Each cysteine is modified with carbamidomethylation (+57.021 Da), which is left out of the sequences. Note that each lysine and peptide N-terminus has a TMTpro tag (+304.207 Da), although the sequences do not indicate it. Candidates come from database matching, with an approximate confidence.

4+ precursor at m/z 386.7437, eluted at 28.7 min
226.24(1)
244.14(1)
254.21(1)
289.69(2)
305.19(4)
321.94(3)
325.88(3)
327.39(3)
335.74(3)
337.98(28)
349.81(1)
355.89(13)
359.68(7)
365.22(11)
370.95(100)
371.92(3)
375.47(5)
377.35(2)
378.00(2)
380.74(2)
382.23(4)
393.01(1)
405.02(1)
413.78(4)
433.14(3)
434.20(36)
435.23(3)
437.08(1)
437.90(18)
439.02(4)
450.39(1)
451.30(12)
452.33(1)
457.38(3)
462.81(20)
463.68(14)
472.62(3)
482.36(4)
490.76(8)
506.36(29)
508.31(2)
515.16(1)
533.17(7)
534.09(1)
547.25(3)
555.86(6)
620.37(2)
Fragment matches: y6(3+) 337.98 | y7(3+) 370.95 | b4(2+) 413.78 | b1 434.20 | b1 isotope 435.23 | y5(2+) 437.90 | y1 451.30 | y1 isotope 452.33 | b6(2+) 490.76 | y6(2+) 506.36 | b2 533.17 | b2 isotope 534.09 | y7(2+) 555.86
Assignment: EVHRPGLK (95%)
PTMs: only the fixed ones; Elemental formula: C57[13C]14H120N16[15N]4O17; Calculated mass: 1542.9491 Da; Precursor error: -2.2 ppm; Intensity explained: 65%; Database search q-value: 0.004; Protein: Ribosomal protein uL3-like (RPL3L, Q92901); Residues: 59-66; Organism: Homo sapiens; Stretches of unproven order: P5-G6

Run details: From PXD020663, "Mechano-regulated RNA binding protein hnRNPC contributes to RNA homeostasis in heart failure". Derived from Homo sapiens. The enzyme used for digestion was trypsin. Measured on Orbitrap Fusion Lumos (CID). Fragment m/z values are accurate only to about 0.5.